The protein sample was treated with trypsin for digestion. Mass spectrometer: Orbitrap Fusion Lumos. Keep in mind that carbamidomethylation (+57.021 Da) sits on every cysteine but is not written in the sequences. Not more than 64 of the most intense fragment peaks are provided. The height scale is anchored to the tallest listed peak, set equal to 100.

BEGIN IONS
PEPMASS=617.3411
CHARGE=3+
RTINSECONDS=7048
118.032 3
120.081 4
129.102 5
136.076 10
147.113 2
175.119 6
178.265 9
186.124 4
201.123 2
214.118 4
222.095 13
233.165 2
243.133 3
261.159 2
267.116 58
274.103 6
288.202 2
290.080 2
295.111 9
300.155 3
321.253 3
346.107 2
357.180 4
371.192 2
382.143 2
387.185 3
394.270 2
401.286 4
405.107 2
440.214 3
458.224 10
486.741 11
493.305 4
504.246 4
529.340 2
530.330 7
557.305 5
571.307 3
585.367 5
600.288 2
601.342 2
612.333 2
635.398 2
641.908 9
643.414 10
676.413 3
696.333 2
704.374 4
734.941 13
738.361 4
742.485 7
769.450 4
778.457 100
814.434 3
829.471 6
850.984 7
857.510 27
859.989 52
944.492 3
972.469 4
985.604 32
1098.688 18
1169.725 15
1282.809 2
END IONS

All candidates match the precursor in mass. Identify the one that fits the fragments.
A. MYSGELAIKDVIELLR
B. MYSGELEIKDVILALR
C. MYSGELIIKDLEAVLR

Option: A; peptide: MYSGELAIKDVIELLR.

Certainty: 0.99
Ions assigned: 136.076: immonium Y; 175.119: y1; 243.133: internal EL; 267.116: a2; 274.103: internal SGE; 288.202: y2; 295.111: b2; 300.155: internal GEL; 371.192: internal GELA; 382.143: b3; 387.185: internal SGEL; 401.286: y3; 493.305: y8^2; 530.330: y4; 585.367: y10^2; 641.908: y11^2; 643.414: y5; 734.941: y13^2; 742.485: y6; 769.450: y14-H2O^2; 778.457: y14^2; 850.984: y15-H2O^2; 857.510: y7; 859.989: y15^2; 985.604: y8; 1098.688: y9; 1169.725: y10; 1282.809: y11